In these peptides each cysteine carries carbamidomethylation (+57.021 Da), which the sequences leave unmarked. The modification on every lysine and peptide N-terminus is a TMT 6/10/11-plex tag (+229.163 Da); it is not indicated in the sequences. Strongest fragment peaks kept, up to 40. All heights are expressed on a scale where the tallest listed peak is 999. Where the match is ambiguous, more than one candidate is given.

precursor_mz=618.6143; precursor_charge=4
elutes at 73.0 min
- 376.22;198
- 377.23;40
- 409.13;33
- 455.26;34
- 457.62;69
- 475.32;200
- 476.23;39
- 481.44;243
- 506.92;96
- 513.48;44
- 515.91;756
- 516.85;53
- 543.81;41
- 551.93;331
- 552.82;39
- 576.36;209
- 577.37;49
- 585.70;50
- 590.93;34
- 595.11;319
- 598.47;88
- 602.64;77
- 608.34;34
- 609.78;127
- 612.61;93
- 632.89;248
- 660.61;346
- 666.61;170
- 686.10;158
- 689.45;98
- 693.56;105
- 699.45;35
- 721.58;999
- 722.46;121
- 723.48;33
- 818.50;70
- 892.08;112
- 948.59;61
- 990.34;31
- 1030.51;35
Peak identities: 376.22 y_1 +K | 576.36 y_3 +IS | 689.45 y_4 +I | 818.50 y_5 +Q[+0.9840] | 1030.51 y_7 +LV | 515.91 y_7++ | 686.10 b_8++ | 721.58 b_9++ +A | 481.44 b_9+++ | 892.08 b_12++ +LVQ[+0.9840] | 595.11 b_12+++ | 948.59 b_13++ +I | 632.89 b_13+++ | 377.23 y_1 iso1 | 577.37 y_3 iso1
Possible peptides:
#1 N[+0.9840]MAKDVHDALVQ[+0.9840]IISK - 0.80
Precursor neutral mass: 2470.428 Da

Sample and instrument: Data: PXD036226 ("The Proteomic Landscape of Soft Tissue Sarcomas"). Species of origin: Homo sapiens. Recorded for this sample: material: formalin-fixed paraffin-embedded tumour tissue; clinical group: soft tissue sarcoma; mixed: 10 sarcoma patient samples plus pooled reference; fraction: high-pH fraction 05. Digestion enzyme: trypsin. Fragment spectra were generated by CID and measured on Orbitrap Fusion Lumos. Fragments were measured at unit resolution, so match them within 0.5 m/z.